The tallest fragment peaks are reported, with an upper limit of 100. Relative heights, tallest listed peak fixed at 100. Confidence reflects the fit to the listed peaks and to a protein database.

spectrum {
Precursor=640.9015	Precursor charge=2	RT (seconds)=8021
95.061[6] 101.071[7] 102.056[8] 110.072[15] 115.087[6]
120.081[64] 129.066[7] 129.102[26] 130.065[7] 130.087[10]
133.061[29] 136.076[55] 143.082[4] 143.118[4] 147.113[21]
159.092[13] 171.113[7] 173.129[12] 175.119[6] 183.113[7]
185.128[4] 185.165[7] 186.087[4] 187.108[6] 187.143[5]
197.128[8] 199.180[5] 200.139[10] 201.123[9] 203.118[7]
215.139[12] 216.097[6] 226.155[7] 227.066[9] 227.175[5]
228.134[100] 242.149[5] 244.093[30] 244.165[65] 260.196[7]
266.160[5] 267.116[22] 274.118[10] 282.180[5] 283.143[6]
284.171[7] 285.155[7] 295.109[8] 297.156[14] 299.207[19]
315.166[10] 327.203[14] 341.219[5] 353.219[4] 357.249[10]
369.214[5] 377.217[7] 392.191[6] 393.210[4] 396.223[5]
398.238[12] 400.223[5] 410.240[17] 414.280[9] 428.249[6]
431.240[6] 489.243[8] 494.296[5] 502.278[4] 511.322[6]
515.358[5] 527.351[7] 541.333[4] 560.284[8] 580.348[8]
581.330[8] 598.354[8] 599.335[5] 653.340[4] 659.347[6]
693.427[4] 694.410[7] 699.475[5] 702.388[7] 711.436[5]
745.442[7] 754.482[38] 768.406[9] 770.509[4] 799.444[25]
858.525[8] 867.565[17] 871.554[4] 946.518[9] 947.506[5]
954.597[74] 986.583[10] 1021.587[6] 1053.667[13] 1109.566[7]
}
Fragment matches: 147.113: y1; 244.165: y2; 357.249: y3; 527.351: y5; 754.482: y7; 867.565: y8; 954.597: y9; 1053.667: y10; 228.134: b3; 327.203: b4; 129.102: y1-H2O; 130.087: y1-NH3; 226.155: y2-H2O; 396.223: b5-H2O; 200.139: a3; 299.207: a4; 285.155: int NLG; 341.219: int ILN; 398.238: int LNLG; 428.249: int SILN
Top candidate: GGLVSILNLGLPK (very high, 99%)
Calculated mass: 1279.7864 Da
Precursor error: +1.6 ppm
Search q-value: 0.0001
Probable co-eluting peptide: M(ox)FDTAALAALLK/2 at m/z 640.85, with 260.196: y2; 295.109: b2; 515.358: y5; 699.475: y7; 770.509: y8; 986.583: y10

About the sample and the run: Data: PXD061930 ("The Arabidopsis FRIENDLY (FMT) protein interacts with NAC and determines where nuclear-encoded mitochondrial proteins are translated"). The sample was obtained from Arabidopsis thaliana. Recorded for this sample: material: seedlings; time: 8 days growth, 6 h biotin labelling; medium: liquid medium; extract: streptavidin-purified biotinylated proteins, on-bead trypsin digest. Enzyme: trypsin. Acquisition was done on Q Exactive Plus.